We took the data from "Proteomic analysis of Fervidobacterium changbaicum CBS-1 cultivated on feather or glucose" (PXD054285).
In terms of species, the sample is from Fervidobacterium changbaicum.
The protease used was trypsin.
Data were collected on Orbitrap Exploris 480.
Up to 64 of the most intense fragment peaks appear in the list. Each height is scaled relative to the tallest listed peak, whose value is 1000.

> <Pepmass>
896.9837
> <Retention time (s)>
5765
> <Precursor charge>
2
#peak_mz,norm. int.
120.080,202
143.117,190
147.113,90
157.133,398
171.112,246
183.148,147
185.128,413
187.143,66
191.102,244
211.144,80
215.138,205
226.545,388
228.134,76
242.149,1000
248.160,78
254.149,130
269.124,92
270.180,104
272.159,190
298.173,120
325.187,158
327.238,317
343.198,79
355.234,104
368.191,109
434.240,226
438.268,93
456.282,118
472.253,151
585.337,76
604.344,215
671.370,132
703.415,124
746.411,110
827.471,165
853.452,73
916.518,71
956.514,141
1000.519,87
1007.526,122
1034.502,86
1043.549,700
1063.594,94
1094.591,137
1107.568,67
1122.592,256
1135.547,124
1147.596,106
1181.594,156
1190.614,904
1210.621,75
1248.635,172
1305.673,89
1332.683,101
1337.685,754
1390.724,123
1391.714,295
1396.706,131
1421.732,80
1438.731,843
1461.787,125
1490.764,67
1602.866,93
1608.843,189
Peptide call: ALGLTFFSERPGNVLTA, probability 0.99
Modifications: none | Molecular formula: C82H129N21O24 | Monoisotopic mass: 1791.9519 Da | Matched intensity: 66% | Source protein: Alanine--glyoxylate aminotransferase family protein (CBS1_01050, A0ABX5QQ07) | Location: 278-294 | Measured neutral mass: 1791.953 Da | Specificity: one end was not made by the enzyme | Residues whose order the peaks leave open: A1-L2, P11-L15, T16-A17
Fragment ions: 120.080 (immonium F), 143.117 (int LG-28), 157.133 (a2), 171.112 (int LG), 185.128 (b2), 187.143 (int LT-28), 191.102 (y2), 215.138 (int LT), 242.149 (b3), 254.149 (int GLT-18), 269.124 (int PGN), 272.159 (int GLT), 327.238 (a4), 355.234 (b4), 368.191 (int PGNV), 438.268 (b5-18), 456.282 (b5), 585.337 (b6-18), 671.370 (y7), 827.471 (y8), 956.514 (y9), 1043.549 (y10), 1094.591 (a10), 1122.592 (b10), 1190.614 (y11), 1337.685 (y12), 1438.731 (y13), 1602.866 (b15), 1608.843 (y15)